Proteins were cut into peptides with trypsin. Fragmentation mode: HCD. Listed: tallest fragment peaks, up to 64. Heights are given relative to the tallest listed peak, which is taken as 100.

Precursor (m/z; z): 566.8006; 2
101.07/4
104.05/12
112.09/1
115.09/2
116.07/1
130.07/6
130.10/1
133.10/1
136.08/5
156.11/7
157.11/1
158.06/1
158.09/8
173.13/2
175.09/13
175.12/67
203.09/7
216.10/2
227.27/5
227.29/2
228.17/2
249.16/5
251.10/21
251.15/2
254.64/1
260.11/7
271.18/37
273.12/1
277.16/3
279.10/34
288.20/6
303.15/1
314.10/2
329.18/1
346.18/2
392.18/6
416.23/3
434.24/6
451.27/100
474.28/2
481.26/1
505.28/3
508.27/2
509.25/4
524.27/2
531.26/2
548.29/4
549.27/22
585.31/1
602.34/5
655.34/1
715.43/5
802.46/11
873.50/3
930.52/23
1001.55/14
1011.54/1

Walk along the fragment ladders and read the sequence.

The neutral mass of the precursor (m/z 566.8006, 2+) is 1131.587 Da.

y series, reading in from the C-terminus, initial value water plus a proton (19.018):
y1 175.12: +156.10 = R
y2 288.20: +113.08 = L/I
y3 474.28: +186.08 = W
y4 602.34: +128.06 = Q
y5 715.43: +113.09 = L/I
y6 802.46: +87.03 = S
y7 873.50: +71.04 = A
y8 930.52: +57.02 = G
y9 1001.55: +71.03 = A
The gap from the last y ion to the whole peptide (MH+) is 131.04, which corresponds to M

b ions in order from the N-terminus, measured from a proton (1.007):
b2 203.09: +202.08 = possibly A + M, or C + V, or T + T
b3 260.11: +57.02 = G
b(n) 531.26: +271.15 = a gap (residues unknown)

So the match is MAGASIQWLR, and its mass works out to 1131.586 Da. The ladders do not distinguish L from I.

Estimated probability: 99%
Identified fragments: 101.07 = immonium Q; 104.05 = immonium M; 112.09 = immonium R-NH3; 157.11 = y1-H2O; 158.09 = y1-NH3; 175.09 = a2; 175.12 = y1; 203.09 = b2; 216.10 = internal GAS; 260.11 = b3; 271.18 = y2-NH3; 288.20 = y2; 329.18 = internal SIQ; 474.28 = y3; 531.26 = b6; 585.31 = y4-NH3; 602.34 = y4; 715.43 = y5; 802.46 = y6; 873.50 = y7; 930.52 = y8; 1001.55 = y9